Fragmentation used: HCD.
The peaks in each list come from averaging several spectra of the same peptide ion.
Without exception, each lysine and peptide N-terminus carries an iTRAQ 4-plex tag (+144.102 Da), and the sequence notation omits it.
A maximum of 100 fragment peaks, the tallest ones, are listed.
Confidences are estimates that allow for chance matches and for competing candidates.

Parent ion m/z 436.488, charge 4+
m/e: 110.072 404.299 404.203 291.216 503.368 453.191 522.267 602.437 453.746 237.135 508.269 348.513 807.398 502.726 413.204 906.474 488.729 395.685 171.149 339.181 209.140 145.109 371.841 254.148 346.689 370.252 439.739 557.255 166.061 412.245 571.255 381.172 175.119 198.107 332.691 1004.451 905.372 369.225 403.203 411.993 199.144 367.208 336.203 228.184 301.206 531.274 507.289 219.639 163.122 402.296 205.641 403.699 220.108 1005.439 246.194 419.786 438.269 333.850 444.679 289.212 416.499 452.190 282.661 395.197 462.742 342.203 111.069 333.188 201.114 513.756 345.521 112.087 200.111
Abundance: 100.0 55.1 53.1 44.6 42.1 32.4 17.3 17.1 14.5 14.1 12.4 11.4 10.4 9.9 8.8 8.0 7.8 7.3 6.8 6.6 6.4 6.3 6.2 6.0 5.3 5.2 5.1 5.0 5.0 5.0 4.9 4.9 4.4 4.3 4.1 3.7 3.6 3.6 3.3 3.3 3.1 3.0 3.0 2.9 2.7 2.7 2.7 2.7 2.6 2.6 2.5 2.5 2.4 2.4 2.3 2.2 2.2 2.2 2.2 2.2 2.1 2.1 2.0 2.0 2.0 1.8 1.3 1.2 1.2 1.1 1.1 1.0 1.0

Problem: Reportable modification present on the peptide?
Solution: Yes (phosphorylation on S3).

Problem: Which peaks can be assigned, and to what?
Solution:
ion	m/z
imm. H	110.072
imm. R-NH3	112.087
whole tag	145.109
internal VV-CO	171.149
internal VV	199.144
internal VH-CO	209.140
b2^2	219.639
internal VH	237.135
b3-H3PO4^2	254.148
b4-H3PO4^2	282.661
y1	291.216
internal VHV	336.203
b5-H3PO4^2	346.689
y5^2	370.252
b8^3	381.172
b6-H3PO4^2	404.203
y2	404.299
parent-H3PO4^4	411.993
parent-H3PO4^4 13C	412.245
y6^2	419.786
b2	438.269
b6-NH3^2	444.679
b6^2	453.191
b7^2	502.726
y3	503.368
b3-H3PO4	507.289
b8-H3PO4^2	522.267
b8^2	571.255
y4	602.437
b6-H3PO4	807.398
b6	905.372
b7-H3PO4	906.474
b7	1004.451
b7 13C	1005.439

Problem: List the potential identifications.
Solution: RHS[Phospho]GQDVHVVLK, probability 0.99

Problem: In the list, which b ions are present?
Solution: b2, b6, b7 and b8.